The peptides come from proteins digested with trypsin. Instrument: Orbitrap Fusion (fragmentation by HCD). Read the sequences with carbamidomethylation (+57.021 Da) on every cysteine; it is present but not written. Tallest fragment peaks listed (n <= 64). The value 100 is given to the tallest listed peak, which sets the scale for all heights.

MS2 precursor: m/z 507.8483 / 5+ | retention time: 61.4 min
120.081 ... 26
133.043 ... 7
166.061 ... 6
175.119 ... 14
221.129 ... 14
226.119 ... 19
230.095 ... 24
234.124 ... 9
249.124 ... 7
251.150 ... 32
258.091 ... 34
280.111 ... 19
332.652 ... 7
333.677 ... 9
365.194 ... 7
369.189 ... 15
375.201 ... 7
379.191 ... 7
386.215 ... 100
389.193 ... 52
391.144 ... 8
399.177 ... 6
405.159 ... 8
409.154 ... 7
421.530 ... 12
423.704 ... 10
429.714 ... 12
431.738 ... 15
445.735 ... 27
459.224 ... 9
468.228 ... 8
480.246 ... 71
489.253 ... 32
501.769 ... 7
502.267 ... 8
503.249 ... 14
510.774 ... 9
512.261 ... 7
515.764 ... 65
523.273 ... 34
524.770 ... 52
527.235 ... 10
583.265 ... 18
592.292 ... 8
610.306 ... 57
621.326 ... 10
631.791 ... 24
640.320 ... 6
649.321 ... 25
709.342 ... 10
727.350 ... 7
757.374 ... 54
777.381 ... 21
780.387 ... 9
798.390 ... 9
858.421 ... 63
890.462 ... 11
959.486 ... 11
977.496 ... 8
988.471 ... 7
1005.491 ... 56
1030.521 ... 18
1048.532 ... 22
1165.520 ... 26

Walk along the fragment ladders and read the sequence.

A neutral mass of 2534.205 Da follows from the precursor at m/z 507.8483 with charge 5+.

y ladder (C-terminus first), start = water + proton (19.018):
y1 175.119: +156.101 = R
y3 386.215: +211.096 = a gap (could be N + P, in either order)
y4 523.273: +137.058 = H
y5 610.306: +87.033 = S
y6 757.374: +147.068 = F
y7 858.421: +101.047 = T
y8 1005.491: +147.070 = F
y9 1165.520: +160.029 = C(+57.02)
Step from the last y ion to MH+: 1369.69 = residues not identified by this step

In the b series, reading runs from the N-terminus and begins at a proton (1.007):
b2 251.150: +250.143 = a gap (could be H + L/I, in either order)
b3 365.194: +114.044 = N
b4 512.261: +147.067 = F
b5 649.321: +137.060 = H
b6 777.381: +128.060 = Q
b7 890.462: +113.081 = L/I
b8 977.496: +87.034 = S
b9 1048.532: +71.036 = A

Joining the ladders at b 1048.532 and y 1165.520: 322.17 = residues not identified by this step

These singly charged ions give only part of the sequence: [gap 250.143]NFHQLSA[gap 322.17]CFTFSH[gap 211.096]R. L is written for L/I.

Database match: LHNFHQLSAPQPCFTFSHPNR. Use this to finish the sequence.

- LH: calculated 250.143, observed 250.143
- PQP: calculated 322.164, observed 322.17
- PN: calculated 211.096, observed 211.096
The peptide's calculated mass is 2534.203 Da.

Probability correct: 99%
Ion assignments: 120.081 [Imm-F]; 133.043 [Imm-C(cam)]; 175.119 [y1]; 221.129 [FT-CO internal]; 226.119 [PQ internal]; 230.095 [PC-CO internal]; 249.124 [FT internal]; 251.150 [b2]; 258.091 [PC internal]; 365.194 [b3]; 369.189 [y3-NH3]; 379.191 [y6 2+]; 386.215 [y3]; 389.193 [b6 2+]; 391.144 [CFT-H2O internal]; 399.177 [HNF internal]; 405.159 [PCF internal]; 409.154 [CFT internal]; 421.530 [y10 3+]; 429.714 [y7 2+]; 445.735 [b7 2+]; 480.246 [b8-H2O 2+]; 489.253 [b8 2+]; 503.249 [y8 2+]; 512.261 [b4]; 515.764 [b9-H2O 2+]; 523.273 [y4]; 524.770 [b9 2+]; 527.235 [NFHQ internal]; 583.265 [y9 2+]; 592.292 [y5-H2O]; 610.306 [y5]; 621.326 [a5]; 631.791 [y10 2+]; 649.321 [b5]; 757.374 [y6]; 777.381 [b6]; 858.421 [y7]; 890.462 [b7]; 959.486 [b8-H2O]; 977.496 [b8]; 988.471 [y8-NH3]; 1005.491 [y8]; 1030.521 [b9-H2O]; 1048.532 [b9]; 1165.520 [y9]